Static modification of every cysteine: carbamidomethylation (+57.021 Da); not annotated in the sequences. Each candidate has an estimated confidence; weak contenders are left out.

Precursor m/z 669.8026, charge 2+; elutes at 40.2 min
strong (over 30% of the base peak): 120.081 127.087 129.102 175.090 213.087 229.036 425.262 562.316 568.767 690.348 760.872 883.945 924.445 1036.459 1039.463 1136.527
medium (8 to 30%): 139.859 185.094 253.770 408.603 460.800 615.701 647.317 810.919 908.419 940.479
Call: AMPDSFSEQQAK
Match confidence: fairly confident
Not ruled out: none found
Modified residues: none | Elemental formula: C56H87N15O21S | Monoisotopic mass: 1337.5922 Da | Error: -1.1 ppm | Cleavages seen: 4 of 11 | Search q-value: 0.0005 | From protein: Ankyrin-3 (ANK3, Q12955) | Location: 2820-2831 | Species: Homo sapiens | Measured neutral mass: 1337.591 Da | Order not shown by the fragments: A1-M2, S5-F6, S7-K12
Peak labels: 120.08 -> imm. F, 129.10 -> y1-H2O, 175.09 -> a2, 568.77 -> y10²⁺, 690.35 -> y6, 924.45 -> y8, 1039.46 -> y9, 1136.53 -> y10

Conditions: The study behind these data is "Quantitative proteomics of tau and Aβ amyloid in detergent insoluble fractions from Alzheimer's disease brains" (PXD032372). Sample species: Homo sapiens. Recorded for this sample: material: frontal cortex; clinical group: Alzheimer's disease. Peptides were generated by digestion with trypsin. MS/MS on Orbitrap Eclipse, fragmentation by HCD.